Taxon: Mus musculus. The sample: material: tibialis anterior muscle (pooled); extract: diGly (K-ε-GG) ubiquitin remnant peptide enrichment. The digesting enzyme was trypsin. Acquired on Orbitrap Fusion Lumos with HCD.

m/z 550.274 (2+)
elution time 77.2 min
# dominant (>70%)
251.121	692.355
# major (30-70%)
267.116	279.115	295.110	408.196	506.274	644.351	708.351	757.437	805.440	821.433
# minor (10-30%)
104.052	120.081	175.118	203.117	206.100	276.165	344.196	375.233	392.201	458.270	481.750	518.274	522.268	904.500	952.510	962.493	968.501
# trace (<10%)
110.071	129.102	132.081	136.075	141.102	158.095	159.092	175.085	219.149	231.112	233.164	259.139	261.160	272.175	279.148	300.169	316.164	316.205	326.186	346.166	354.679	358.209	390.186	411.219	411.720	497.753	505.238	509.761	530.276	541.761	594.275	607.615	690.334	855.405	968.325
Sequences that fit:
* MFLWM[+15.9949]VTR (90%)
* M[+15.9949]FLWMVTR (5%)
PTMs: oxidation on M5
Intensity explained: 57%
Measured neutral mass: 1098.533 Da
Stretches of unproven order: none
Annotation for the leading candidate:
175.12 → y1+
276.17 → y2+
375.23 → y3+
522.27 → y4+
708.35 → y5+
354.68 → y5++
821.43 → y6+
411.22 → y6++
968.50 → y7+
279.12 → b2+
392.20 → b3+
259.14 → y2-NH3+
358.21 → y3-NH3+
458.27 → y4-CH4SO+
505.24 → y4-NH3+
644.35 → y5-CH4SO+
690.33 → y5-H2O+
346.17 → y5-NH3++
757.44 → y6-CH4SO+
904.50 → y7-CH4SO+
251.12 → a2+
518.27 → p-CH4SO++
541.76 → p-NH3++
233.16 → int. FL-CO
261.16 → int. FL
272.18 → int. LW-CO
300.17 → int. LW
594.28 → int. FLWM[+15.9949]
104.05 → imm(M)
120.08 → imm(F)
159.09 → imm(W)
411.72 → y6++ isotope